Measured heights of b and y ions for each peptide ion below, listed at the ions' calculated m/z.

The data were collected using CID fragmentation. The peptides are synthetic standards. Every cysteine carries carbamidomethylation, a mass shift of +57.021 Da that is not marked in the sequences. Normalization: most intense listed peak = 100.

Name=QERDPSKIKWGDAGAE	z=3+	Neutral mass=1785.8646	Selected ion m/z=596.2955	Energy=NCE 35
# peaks
219.098: 4 = y2+
258.108: 1 = b2+
265.122: 1 = b4++
276.119: 3 = y3+
347.156: 5 = y4+
357.164: 1 = b6++
414.210: 2 = b3+
417.193: 1 = y8++
421.212: 8 = b7++
462.183: 3 = y5+
473.735: 4 = y9++
477.754: 16 = b8++
519.205: 5 = y6+
529.237: 100 = b4+
537.783: 10 = y10++
541.801: 48 = b9++
581.299: 3 = y11++
626.289: 6 = b5+
629.825: 90 = y12++
634.841: 2 = b10++
663.352: 4 = b11++
687.338: 3 = y13++
705.284: 9 = y7+
713.321: 6 = b6+
720.865: 7 = b12++
756.384: 17 = b13++
765.389: 4 = y14++
784.894: 25 = b14++
820.413: 83 = b15++
829.910: 2 = y15++
833.379: 11 = y8+
841.416: 6 = b7+
946.463: 11 = y9+
954.500: 3 = b8+
1074.558: 1 = y10+
1082.595: 1 = b9+
1161.590: 1 = y11+
1258.643: 1 = y12+
1325.696: 1 = b11+

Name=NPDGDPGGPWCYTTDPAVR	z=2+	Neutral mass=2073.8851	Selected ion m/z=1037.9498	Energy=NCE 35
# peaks
327.130: 1 = b3+
345.224: 1 = y3+
384.151: 3 = b4+
442.277: 92 = y4+
499.178: 31 = b5+
557.304: 8 = y5+
596.231: 2 = b6+
653.253: 9 = b7+
658.352: 8 = y6+
683.316: 4 = y11++
710.274: 11 = b8+
740.338: 2 = y13++
759.400: 25 = y7+
788.864: 91 = y14++
807.327: 4 = b9+
846.378: 7 = y15++
874.888: 16 = y16++
922.463: 22 = y8+
932.402: 16 = y17++
980.928: 25 = y18++
993.406: 25 = b10+
1082.494: 16 = y9+
1153.437: 12 = b11+
1268.573: 5 = y10+
1316.500: 14 = b12+
1365.626: 26 = y11+
1417.548: 6 = b13+
1422.647: 17 = y12+
1479.669: 6 = y13+
1518.595: 5 = b14+
1576.721: 100 = y14+
1633.622: 46 = b15+
1691.748: 1 = y15+
1748.770: 5 = y16+
1801.712: 2 = b17+
1863.797: 1 = y17+
1900.781: 6 = b18+

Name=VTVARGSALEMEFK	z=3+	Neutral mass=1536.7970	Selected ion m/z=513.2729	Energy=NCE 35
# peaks
147.113: 1 = y1+
201.123: 7 = b2+
212.116: 1 = y3++
264.169: 1 = b5++
294.181: 3 = y2+
300.192: 1 = b3+
336.195: 1 = b7++
342.157: 1 = y5++
371.229: 2 = b4+
371.714: 2 = b8++
398.699: 3 = y6++
423.224: 1 = y3+
428.256: 5 = b9++
434.218: 2 = y7++
492.777: 11 = b10++
506.244: 2 = y9++
527.330: 1 = b5+
554.264: 4 = y4+
558.298: 1 = b11++
584.295: 2 = y10++
584.352: 2 = b6+
619.814: 15 = y11++
622.819: 3 = b12++
669.348: 100 = y12++
671.383: 2 = b7+
683.307: 9 = y5+
696.353: 2 = b13++
719.872: 27 = y13++
742.421: 2 = b8+
796.391: 2 = y6+
855.505: 1 = b9+
867.428: 1 = y7+
954.460: 1 = y8+
984.547: 1 = b10+
1011.482: 1 = y9+

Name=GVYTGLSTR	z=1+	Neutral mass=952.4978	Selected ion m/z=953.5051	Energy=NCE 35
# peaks
276.167: 15 = y2+
320.160: 14 = b3+
363.199: 25 = y3+
421.208: 26 = b4+
476.283: 43 = y4+
478.230: 56 = b5+
533.304: 96 = y5+
591.314: 100 = b6+
634.352: 86 = y6+
678.346: 34 = b7+
779.393: 24 = b8+
797.415: 85 = y7+
896.484: 18 = y8+

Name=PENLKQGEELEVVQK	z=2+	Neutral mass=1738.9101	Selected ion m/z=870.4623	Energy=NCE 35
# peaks
275.171: 6 = y2+
341.146: 25 = b3+
374.240: 20 = y3+
384.206: 1 = b7++
448.727: 1 = b8++
454.230: 27 = b4+
473.308: 24 = y4+
487.264: 1 = y8++
513.249: 2 = b9++
569.791: 3 = b10++
582.325: 26 = b5+
602.351: 12 = y5+
634.312: 13 = b11++
643.851: 9 = y11++
683.846: 33 = b12++
700.393: 4 = y12++
710.383: 19 = b6+
715.435: 19 = y6+
733.380: 12 = b13++
757.415: 54 = y13++
767.405: 8 = b7+
797.410: 20 = b14++
821.936: 10 = y14++
844.477: 28 = y7+
896.447: 18 = b8+
973.520: 11 = y8+
1025.490: 17 = b9+
1030.542: 100 = y9+
1138.574: 18 = b10+
1158.600: 70 = y10+
1267.616: 34 = b11+
1286.695: 42 = y11+
1366.685: 45 = b12+
1399.779: 9 = y12+
1465.753: 49 = b13+
1513.822: 4 = y13+
1593.812: 5 = b14+

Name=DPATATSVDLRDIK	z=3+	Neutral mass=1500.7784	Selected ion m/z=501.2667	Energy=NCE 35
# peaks
147.113: 2 = y1+
188.116: 1 = y3++
213.087: 11 = b2+
260.197: 57 = y2+
266.166: 6 = y4++
284.124: 22 = b3+
322.708: 22 = y5++
375.224: 1 = y3+
380.222: 3 = y6++
385.172: 29 = b4+
429.756: 3 = y7++
456.209: 5 = b5+
473.272: 10 = y8++
523.796: 35 = y9++
531.325: 2 = y4+
557.257: 6 = b6+
559.314: 49 = y10++
564.288: 5 = b11++
609.838: 100 = y11++
621.802: 61 = b12++
644.289: 5 = b7+
644.409: 5 = y5+
645.357: 70 = y12++
678.344: 4 = b13++
693.883: 4 = y13++
743.357: 2 = b8+
759.436: 3 = y6+
858.384: 13 = b9+
858.504: 13 = y7+
945.536: 1 = y8+
971.468: 1 = b10+
1046.584: 1 = y9+
1117.621: 1 = y10+
1127.569: 1 = b11+
1242.596: 1 = b12+

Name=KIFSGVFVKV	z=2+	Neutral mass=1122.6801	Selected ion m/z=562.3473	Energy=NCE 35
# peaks
242.186: 7 = b2+
246.181: 21 = y2+
267.158: 1 = b5++
296.197: 1 = y5++
345.250: 5 = y3+
368.224: 1 = y7++
389.255: 5 = b3+
390.226: 1 = b7++
439.760: 1 = b8++
441.758: 1 = y8++
476.287: 3 = b4+
492.318: 10 = y4+
498.300: 1 = y9++
503.808: 4 = b9++
533.308: 1 = b5+
591.386: 2 = y5+
632.377: 17 = b6+
648.408: 8 = y6+
735.440: 18 = y7+
779.445: 23 = b7+
878.513: 100 = b8+
882.508: 77 = y8+
995.592: 45 = y9+
1006.608: 6 = b9+

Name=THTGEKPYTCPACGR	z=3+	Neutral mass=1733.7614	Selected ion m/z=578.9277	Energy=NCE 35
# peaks
175.119: 1 = y1+
199.095: 1 = b4++
232.108: 1 = y4++
232.140: 1 = y2+
239.114: 23 = b2+
280.634: 3 = y5++
340.162: 4 = b3+
360.649: 2 = y6++
376.190: 1 = b7++
392.171: 1 = y3+
397.183: 1 = b4+
411.173: 1 = y7++
457.722: 2 = b8++
463.208: 2 = y4+
492.705: 12 = y8++
508.246: 4 = b9++
526.226: 12 = b5+
541.231: 8 = y9++
560.261: 25 = y5+
588.261: 2 = b10++
605.279: 6 = y10++
654.321: 3 = b6+
669.800: 1 = y11++
672.306: 1 = b12++
698.311: 49 = y12++
720.292: 6 = y6+
748.835: 100 = y13++
751.373: 3 = b7+
752.321: 1 = b13++
780.832: 1 = b14++
817.364: 1 = y14++
821.339: 3 = y7+
914.437: 1 = b8+
984.403: 1 = y8+
1015.484: 1 = b9+
1081.455: 5 = y9+
1175.515: 1 = b10+
1209.550: 1 = y10+
1343.605: 1 = b12+